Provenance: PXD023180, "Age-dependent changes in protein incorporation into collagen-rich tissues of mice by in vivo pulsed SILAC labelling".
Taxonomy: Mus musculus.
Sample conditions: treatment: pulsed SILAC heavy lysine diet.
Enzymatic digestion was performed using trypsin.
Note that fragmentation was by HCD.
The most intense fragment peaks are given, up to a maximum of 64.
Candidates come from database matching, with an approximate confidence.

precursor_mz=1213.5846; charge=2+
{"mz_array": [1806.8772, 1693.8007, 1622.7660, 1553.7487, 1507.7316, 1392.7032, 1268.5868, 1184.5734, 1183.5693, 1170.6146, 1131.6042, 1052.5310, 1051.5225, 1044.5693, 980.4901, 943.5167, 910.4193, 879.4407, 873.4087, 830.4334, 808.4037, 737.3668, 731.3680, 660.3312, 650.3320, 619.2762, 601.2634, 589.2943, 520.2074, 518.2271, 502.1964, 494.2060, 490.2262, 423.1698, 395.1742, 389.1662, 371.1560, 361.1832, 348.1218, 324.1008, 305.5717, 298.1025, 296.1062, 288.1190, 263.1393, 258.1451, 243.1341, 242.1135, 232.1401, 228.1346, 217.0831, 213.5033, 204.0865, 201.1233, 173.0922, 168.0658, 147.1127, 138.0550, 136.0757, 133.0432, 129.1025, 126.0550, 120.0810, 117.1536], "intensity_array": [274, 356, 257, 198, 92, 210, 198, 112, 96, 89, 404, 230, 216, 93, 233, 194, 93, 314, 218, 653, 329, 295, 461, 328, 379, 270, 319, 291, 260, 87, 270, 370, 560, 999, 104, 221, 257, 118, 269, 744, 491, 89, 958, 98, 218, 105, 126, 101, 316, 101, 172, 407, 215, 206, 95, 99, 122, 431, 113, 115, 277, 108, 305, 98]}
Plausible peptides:
- TASEMVLADDNFSTIVAAVEEGR at M+1, good, 90%
Modifications: none
Formula: C102H165N27O39S
Monoisotopic mass: 2424.1479 Da
Backbone bonds with an ion: 18 of 22
Measured neutral mass: 2425.155 Da (M+1 peak)
Fragment matches: 232.14 is y2, 361.18 is y3, 490.23 is y4, 589.29 is y5, 660.33 is y6, 731.37 is y7, 830.43 is y8, 943.52 is y9, 1044.57 is y10, 1131.60 is y11, 1392.70 is y13, 1507.73 is y14, 1622.77 is y15, 1693.80 is y16, 1806.88 is y17, 173.09 is b2, 389.17 is b4, 520.21 is b5, 619.28 is b6, 242.11 is b3-H2O, 371.16 is b4-H2O, 502.20 is b5-H2O, 601.26 is b6-H2O, 288.12 is int ASE, 348.12 is int SEM, 120.08 is imm. F